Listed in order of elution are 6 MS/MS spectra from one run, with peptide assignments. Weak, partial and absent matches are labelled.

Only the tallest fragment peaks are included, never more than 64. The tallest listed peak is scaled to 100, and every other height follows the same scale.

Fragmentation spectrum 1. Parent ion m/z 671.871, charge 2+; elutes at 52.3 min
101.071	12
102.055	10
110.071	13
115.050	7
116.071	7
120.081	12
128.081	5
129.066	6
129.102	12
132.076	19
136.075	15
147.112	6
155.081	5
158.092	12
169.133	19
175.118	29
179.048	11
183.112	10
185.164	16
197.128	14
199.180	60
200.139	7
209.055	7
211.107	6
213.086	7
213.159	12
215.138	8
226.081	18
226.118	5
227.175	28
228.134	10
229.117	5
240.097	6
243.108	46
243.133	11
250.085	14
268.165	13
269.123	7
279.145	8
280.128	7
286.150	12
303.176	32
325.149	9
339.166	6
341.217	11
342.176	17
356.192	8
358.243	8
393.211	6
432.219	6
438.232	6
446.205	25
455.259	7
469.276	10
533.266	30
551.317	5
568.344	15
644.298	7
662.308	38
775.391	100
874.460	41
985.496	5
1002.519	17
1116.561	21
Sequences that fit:
1) LLNQVIETEQR: high
Modified residues: none
Monoisotopic mass: 1341.7252 Da
Matched intensity: 66%
Protein match: Proteasome subunit beta (Bma-pbs-7, A0A1U7F2K5)
Position in protein: 163-173
Measured neutral mass: 1341.727 Da
What each peak is: {"y(1)": 175.118, "y(2)": 303.176, "y(3)": 432.219, "y(4)": 533.266, "y(5)": 662.308, "y(6)": 775.391, "y(7)": 874.460, "y(8)": 1002.519, "y(9)": 1116.561, "b(2)": 227.175, "b(3)": 341.217, "b(4)": 469.276, "b(5)": 568.344, "y(1)-NH3": 158.092, "y(2)-NH3": 286.150, "y(5)-H2O": 644.298, "y(8)-NH3": 985.496, "b(5)-NH3": 551.317, "a(2)": 199.180, "int VI-CO": 185.164, "int LN-CO": 200.139, "int VI": 213.159, "int IE-CO": 215.138, "int LN": 228.134, "int NQ": 243.108, "int IE": 243.133, "int NQV": 342.176, "int LNQ": 356.192, "int LNQV": 455.259, "imm Q": 101.071, "imm E": 102.055}

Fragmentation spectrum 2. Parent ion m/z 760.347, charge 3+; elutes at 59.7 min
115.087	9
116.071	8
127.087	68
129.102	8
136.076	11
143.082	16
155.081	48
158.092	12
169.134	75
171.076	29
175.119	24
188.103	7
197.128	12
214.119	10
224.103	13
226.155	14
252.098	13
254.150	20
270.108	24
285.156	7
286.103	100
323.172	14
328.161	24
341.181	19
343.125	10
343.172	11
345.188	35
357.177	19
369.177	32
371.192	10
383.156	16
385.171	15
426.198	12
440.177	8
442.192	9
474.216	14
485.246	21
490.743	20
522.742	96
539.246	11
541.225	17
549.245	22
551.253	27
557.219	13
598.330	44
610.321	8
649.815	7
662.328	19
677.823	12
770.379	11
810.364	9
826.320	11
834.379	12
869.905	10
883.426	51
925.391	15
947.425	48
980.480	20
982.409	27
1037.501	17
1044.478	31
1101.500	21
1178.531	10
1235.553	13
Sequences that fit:
1) DGPVGDP(+15.99)GDVGPVGPP(+15.99)GDIGM(+15.99)P(+15.99)GR: medium
Measured neutral mass: 2278.019 Da
What each peak is: {"y(1)": 175.119, "y(3)": 345.188, "y(5)": 549.245, "y(6)": 662.328, "y(8)": 834.379, "y(9)": 947.425, "y(9)(2+)": 474.216, "y(10)": 1044.478, "y(10)(2+)": 522.742, "y(11)": 1101.500, "y(11)(2+)": 551.253, "y(14)(2+)": 677.823, "y(18)(2+)": 869.905, "b(3)": 270.108, "b(4)": 369.177, "b(5)": 426.198, "b(6)": 541.225, "b(9)": 826.320, "b(10)": 925.391, "b(11)": 982.409, "b(13)": 1178.531, "b(14)": 1235.553, "y(1)-NH3": 158.092, "y(3)-NH3": 328.161, "y(5)-CH4SO": 485.246, "y(6)-CH4SO": 598.330, "y(8)-CH4SO": 770.379, "y(9)-CH4SO": 883.426, "y(10)-CH4SO": 980.480, "y(10)-CH4SO(2+)": 490.743, "y(11)-CH4SO": 1037.501, "b(3)-H2O": 252.098, "a(4)": 341.181, "int GP-CO": 127.087, "int P(+15.99)G-CO": 143.082, "int GP": 155.081, "int PV-CO": 169.134, "int P(+15.99)G": 171.076, "int PV": 197.128, "int GPV": 254.150, "int GDP(+15.99)": 286.103, "int GDP(+15.99)G": 343.125, "int PP(+15.99)GD": 383.156, "int VGDP(+15.99)": 385.171, "int P(+15.99)GDVG": 442.192, "int PVGDP(+15.99)G": 539.246}

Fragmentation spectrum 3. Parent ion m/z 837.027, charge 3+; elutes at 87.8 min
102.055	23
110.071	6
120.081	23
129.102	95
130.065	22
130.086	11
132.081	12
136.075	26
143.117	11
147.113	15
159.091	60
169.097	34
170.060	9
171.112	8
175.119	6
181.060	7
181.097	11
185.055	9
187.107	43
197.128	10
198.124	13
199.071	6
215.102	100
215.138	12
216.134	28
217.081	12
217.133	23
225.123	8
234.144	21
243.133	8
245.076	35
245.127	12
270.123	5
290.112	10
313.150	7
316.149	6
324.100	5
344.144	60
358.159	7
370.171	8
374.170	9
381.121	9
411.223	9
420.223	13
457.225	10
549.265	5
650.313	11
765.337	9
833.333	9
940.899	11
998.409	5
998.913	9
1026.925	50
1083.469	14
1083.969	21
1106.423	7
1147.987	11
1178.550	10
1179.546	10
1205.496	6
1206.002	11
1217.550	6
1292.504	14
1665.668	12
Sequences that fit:
1) VDELGDSKPFEWN(-17.03)DEDTEWSK: medium
Measured neutral mass: 2508.059 Da
What each peak is: {"y(1)": 147.113, "y(2)": 234.144, "y(3)": 420.223, "y(4)": 549.265, "y(5)": 650.313, "y(6)": 765.337, "y(9)": 1106.423, "y(10)": 1292.504, "y(13)": 1665.668, "y(13)(2+)": 833.333, "y(15)(2+)": 940.899, "y(16)(2+)": 998.409, "y(17)(2+)": 1026.925, "y(18)(2+)": 1083.469, "y(19)(2+)": 1147.987, "y(20)(2+)": 1205.496, "b(2)": 215.102, "b(3)": 344.144, "b(4)": 457.225, "y(1)-H2O": 129.102, "y(1)-NH3": 130.086, "y(2)-H2O": 216.134, "y(6)-H2O(2+)": 374.170, "a(2)": 187.107, "a(3)": 316.149, "int LG-CO": 143.117, "int LG": 171.112, "int DT-H2O": 199.071, "int EL-CO": 215.138, "int DT": 217.081, "int PF-CO": 217.133, "int EL-H2O": 225.123, "int EL": 243.133, "int DE": 245.076, "int PF": 245.127, "int DEL": 358.159, "imm E": 102.055, "imm F": 120.081, "imm W": 159.091, "y(16)(2+) isotope": 998.913, "y(18)(2+) isotope": 1083.969, "y(20)(2+) isotope": 1206.002}

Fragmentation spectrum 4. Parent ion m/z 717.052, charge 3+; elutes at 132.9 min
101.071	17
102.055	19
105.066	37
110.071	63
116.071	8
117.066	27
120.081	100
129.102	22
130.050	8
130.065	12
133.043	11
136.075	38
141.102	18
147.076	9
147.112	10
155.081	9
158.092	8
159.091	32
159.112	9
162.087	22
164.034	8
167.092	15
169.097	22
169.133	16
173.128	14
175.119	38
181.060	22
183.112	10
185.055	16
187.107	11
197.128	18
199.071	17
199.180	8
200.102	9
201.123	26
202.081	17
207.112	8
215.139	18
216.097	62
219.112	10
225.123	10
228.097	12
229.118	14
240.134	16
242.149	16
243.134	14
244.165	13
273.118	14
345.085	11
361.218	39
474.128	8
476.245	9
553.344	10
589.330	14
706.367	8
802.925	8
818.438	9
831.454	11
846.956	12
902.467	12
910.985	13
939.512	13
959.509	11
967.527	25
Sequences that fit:
1) SQLQAQLH(+57.02)QVQLELDSVR: medium
Measured neutral mass: 2148.134 Da
What each peak is: {"y(1)": 175.119, "y(3)": 361.218, "y(4)": 476.245, "y(5)": 589.330, "y(7)": 831.454, "y(8)": 959.509, "y(14)(2+)": 846.956, "y(15)(2+)": 910.985, "y(16)(2+)": 967.527, "b(2)": 216.097, "y(1)-NH3": 158.092, "y(13)-NH3(2+)": 802.925, "y(15)-NH3(2+)": 902.467, "b(2)-NH3": 199.071, "imm Q": 101.071, "imm E": 102.055, "imm H": 110.071}

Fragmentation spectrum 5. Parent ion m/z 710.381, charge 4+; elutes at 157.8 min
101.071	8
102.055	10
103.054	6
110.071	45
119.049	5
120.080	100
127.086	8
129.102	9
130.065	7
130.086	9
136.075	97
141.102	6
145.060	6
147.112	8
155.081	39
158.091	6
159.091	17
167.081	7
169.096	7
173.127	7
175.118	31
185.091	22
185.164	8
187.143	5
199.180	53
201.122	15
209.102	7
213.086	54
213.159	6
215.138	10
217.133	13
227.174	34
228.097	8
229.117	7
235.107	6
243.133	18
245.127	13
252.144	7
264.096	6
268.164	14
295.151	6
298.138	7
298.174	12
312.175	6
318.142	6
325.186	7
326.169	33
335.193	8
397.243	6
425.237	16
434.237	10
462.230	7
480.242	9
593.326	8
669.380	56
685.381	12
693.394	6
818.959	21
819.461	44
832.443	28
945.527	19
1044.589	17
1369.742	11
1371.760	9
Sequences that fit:
1) LLETSFYSGTTPGLPDIVLYPFIHR at M+2: fairly high
Modified residues: none
Monoisotopic mass: 2835.4847 Da
Matched intensity: 82%
Protein match: Glutathione S-transferase omega (Bm17385, A0A0H5SC56)
Position in protein: 172-196
Measured neutral mass: 2837.495 Da (M+2 peak)
What each peak is: {"y(1)": 175.118, "y(2)": 312.175, "y(5)": 669.380, "y(5)(2+)": 335.193, "y(6)": 832.443, "y(7)": 945.527, "y(8)": 1044.589, "y(11)": 1369.742, "y(11)(2+)": 685.381, "y(14)(2+)": 818.959, "b(2)": 227.174, "y(1)-NH3": 158.091, "y(2)-NH3": 295.151, "a(2)": 199.180, "int PG-CO": 127.086, "int SG": 145.060, "int PG": 155.081, "int PD-CO": 185.091, "int IV-CO": 185.164, "int DI-CO": 201.122, "int PD": 213.086, "int IV": 213.159, "int LE-CO": 215.138, "int PF-CO": 217.133, "int DI": 229.117, "int SF": 235.107, "int LE": 243.133, "int PF": 245.127, "int PGL": 268.164, "int LPD": 326.169, "int PDIV": 425.237, "int PGLPD": 480.242, "int PGLPDI": 593.326, "imm E": 102.055, "imm H": 110.071, "imm F": 120.080, "imm Y": 136.075, "y(14)(2+) isotope": 819.461}

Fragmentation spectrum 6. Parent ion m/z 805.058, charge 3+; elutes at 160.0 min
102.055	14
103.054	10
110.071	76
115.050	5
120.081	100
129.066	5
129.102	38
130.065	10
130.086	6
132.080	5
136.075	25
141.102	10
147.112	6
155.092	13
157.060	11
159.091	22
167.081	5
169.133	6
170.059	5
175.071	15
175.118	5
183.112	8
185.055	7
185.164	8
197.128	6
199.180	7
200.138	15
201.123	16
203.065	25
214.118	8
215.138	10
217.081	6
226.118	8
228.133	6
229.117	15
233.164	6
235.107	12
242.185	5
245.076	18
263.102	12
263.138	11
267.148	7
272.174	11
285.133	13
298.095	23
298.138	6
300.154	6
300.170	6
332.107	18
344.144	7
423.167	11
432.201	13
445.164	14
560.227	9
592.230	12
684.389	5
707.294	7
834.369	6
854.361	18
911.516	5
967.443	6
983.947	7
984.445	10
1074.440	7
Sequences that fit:
1) LKDEVVNISDFDAIFFHC(+57.02)PF: fairly high
Modified residues: carbamidomethylation on C18
Monoisotopic mass: 2412.1460 Da
Matched intensity: 39%
Protein match: Hydroxymethylglutaryl-CoA synthase (bma-hmgs-1, A0A0H5S0Z6)
Position in protein: 240-259
Measured neutral mass: 2412.152 Da
What each peak is: {"y(2)": 263.138, "y(3)": 423.167, "y(4)": 560.227, "y(5)": 707.294, "y(6)": 854.361, "y(7)": 967.443, "b(2)": 242.185, "b(6)": 684.389, "b(8)": 911.516, "int DAI": 300.154, "int DEV": 344.144, "int FFH": 432.201, "int FHC(+57.02)": 445.164, "int FFHC(+57.02)": 592.230, "imm E": 102.055, "imm H": 110.071, "imm F": 120.081}

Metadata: Species sampled: Brugia malayi. The sample: material: microfilariae; time: microfilariae; treatment: PNGase F deglycosylation in 18O water; extract: total tryptic peptides (no enrichment). The proteins were cleaved with trypsin. MS2 spectra: HCD, acquired on Q Exactive.